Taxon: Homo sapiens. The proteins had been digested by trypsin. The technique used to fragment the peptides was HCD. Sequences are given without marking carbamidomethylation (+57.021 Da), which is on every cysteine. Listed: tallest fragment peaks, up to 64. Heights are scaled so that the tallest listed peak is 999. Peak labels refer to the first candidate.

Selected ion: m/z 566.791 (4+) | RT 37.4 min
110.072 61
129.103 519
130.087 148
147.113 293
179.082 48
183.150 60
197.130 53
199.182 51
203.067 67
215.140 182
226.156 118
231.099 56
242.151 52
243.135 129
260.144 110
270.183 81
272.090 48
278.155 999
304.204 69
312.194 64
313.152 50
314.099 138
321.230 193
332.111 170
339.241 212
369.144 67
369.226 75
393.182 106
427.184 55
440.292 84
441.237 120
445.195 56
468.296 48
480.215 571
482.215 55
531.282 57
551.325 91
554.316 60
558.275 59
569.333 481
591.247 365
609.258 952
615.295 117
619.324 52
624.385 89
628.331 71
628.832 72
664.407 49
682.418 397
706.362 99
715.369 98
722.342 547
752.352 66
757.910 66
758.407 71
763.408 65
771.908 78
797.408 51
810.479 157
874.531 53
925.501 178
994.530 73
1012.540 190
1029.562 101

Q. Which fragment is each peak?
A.
mz,ion
147.113,y(1)+ +K
278.155,y(2)+ +M
393.182,y(3)+ +D
480.215,y(4)+ +S
609.258,y(5)+ +E
722.342,y(6)+ +L
226.156,b(2)+ +KP
339.241,b(3)+ +I
440.292,b(4)+ +T
569.333,b(5)+ +E
682.418,b(6)+ +I
810.479,b(7)+ +Q
925.501,b(8)+ +D
1012.540,b(9)+ +S
628.331,b(11)++ +KD
715.369,b(13)++ +SS
771.908,b(14)++ +L
129.103,y(1)-H2O+
130.087,y(1)-NH3+
260.144,y(2)-H2O+
591.247,y(5)-H2O+
321.230,b(3)-H2O+
551.325,b(5)-H2O+
664.407,b(6)-H2O+
994.530,b(9)-H2O+
619.324,b(11)-H2O++
706.362,b(13)-H2O++
197.130,internal IT-H2O
203.067,internal DS
215.140,internal IT
231.099,internal TE
242.151,internal IQ
243.135,internal EI
312.194,internal PIT
314.099,internal ESD-H2O
332.111,internal ESD
441.237,internal PITE
445.195,internal LESD
628.832,b(11)++ 13C

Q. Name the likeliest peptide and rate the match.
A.
1. KPITEIQDSKDSSLLESDMK (0.99)